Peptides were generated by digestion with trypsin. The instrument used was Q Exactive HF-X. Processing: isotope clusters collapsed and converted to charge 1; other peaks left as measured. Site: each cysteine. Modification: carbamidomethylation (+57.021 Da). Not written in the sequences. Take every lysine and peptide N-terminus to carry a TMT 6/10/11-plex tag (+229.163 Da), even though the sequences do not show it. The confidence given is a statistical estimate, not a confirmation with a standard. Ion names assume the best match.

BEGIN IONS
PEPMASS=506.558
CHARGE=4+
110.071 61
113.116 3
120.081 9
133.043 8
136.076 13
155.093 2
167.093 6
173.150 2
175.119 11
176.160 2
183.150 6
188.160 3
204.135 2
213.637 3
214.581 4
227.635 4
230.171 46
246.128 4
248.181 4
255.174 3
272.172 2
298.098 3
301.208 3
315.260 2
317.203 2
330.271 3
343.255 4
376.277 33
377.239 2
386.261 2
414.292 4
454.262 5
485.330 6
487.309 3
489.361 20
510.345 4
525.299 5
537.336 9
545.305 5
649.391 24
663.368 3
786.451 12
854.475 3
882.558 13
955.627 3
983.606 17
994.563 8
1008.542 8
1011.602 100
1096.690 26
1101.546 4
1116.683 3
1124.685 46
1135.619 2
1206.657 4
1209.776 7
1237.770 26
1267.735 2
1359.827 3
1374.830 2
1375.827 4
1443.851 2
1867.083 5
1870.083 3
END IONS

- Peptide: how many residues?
  The peptide has 11 residues.

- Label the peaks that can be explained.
  110.071 -> immonium H | 133.043 -> immonium C(cam) | 227.635 -> b2++ | 230.171 -> cleaved tag | 298.098 -> int(HC) | 317.203 -> b1 | 376.277 -> y1 | 454.262 -> b2 | 487.309 -> int(KE) | 489.361 -> y2 | 525.299 -> b3 | 649.391 -> y3 | 786.451 -> y4 | 882.558 -> b4 | 983.606 -> a5 | 1011.602 -> b5 | 1096.690 -> a6 | 1124.685 -> b6 | 1209.776 -> a7 | 1237.770 -> b7 | 1374.830 -> b8 | 1375.827 -> b8 isotope

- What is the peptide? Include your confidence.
  SHAKEILHCLK (secure)